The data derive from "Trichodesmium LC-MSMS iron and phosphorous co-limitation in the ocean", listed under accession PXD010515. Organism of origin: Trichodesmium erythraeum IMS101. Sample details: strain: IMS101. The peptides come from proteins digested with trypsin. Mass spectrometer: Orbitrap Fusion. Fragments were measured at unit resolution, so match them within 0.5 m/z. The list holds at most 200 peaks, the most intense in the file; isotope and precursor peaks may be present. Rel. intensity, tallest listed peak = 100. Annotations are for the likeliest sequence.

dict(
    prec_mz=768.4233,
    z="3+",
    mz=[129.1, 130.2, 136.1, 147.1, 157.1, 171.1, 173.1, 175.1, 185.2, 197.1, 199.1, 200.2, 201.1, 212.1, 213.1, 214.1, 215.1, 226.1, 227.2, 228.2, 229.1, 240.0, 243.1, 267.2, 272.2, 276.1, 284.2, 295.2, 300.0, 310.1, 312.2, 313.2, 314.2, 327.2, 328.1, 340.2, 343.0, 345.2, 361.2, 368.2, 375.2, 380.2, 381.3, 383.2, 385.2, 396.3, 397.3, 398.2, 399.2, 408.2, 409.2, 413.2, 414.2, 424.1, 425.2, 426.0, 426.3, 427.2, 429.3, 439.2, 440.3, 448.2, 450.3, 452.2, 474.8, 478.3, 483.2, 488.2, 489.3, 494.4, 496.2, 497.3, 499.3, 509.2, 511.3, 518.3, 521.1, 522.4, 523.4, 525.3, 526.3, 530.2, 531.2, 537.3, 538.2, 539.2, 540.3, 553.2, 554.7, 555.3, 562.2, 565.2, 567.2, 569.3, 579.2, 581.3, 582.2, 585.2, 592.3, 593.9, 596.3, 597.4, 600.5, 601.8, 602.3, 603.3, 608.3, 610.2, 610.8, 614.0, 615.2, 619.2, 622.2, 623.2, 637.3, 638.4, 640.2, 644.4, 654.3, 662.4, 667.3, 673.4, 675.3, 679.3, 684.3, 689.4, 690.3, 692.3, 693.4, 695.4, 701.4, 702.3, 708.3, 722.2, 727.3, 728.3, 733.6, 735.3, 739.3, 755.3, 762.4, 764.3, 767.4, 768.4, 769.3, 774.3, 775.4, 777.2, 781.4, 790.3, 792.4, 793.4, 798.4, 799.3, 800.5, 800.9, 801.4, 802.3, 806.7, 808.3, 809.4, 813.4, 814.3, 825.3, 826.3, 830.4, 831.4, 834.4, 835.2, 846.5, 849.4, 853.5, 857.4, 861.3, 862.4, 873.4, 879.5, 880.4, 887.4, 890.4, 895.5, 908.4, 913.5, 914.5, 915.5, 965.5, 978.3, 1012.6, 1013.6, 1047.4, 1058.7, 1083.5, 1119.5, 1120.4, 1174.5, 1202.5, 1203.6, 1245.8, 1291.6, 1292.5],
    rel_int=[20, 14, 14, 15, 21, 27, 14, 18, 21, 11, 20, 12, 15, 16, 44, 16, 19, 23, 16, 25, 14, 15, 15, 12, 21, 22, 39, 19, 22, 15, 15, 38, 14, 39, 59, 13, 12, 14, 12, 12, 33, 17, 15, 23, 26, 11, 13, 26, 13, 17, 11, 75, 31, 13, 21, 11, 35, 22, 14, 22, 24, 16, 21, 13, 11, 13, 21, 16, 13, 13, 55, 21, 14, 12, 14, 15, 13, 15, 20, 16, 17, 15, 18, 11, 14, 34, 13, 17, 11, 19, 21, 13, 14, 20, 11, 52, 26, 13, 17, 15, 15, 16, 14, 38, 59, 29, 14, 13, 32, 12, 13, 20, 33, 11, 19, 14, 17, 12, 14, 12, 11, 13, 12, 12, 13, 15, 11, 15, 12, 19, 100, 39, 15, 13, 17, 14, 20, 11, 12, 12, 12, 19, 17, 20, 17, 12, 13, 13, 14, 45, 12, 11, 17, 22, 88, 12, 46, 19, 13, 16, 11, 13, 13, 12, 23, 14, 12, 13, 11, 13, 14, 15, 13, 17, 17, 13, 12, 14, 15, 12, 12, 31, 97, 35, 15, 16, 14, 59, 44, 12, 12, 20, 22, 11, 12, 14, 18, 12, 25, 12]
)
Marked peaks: y1 +K 147.1, y2 +E 276.1, y3 +V 375.2, y4 +I 488.2, y5 +N 602.3, y6 +V 701.4, y7 +V 800.5, y8 +I 913.5, y9 +V 1012.6, b2 +LG 171.1, b3 +L 284.2, b4 +E 413.2, b6 +PA 581.3, b11 1119.5, b12^2+ +T 610.8, b13 +A 1291.6, b8-H2O 775.4, b9-H2O 890.4, b12-H2O^2+ 601.8, b9 or b18^2+ 908.4, b6 isotope 582.2, y5 isotope 603.3, y6 isotope 702.3, y8 isotope 914.5, y9 isotope 1013.6, b11 isotope 1120.4, b13 isotope 1292.5
Assignment: LGLEPAPDDPNTAVIVVNIVEK (prob. 99%)
Modified residues: none; Chemical formula: C103H171N25O34; Theoretical neutral mass: 2302.2420 Da; Share of listed intensity explained: 26%; Backbone bonds with an ion: 15 of 21; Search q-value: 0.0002; Taxon: Trichodesmium erythraeum; Measured neutral mass: 2302.248 Da; Residues the ladder does not order: L1-G2, P5-A6, P7-N11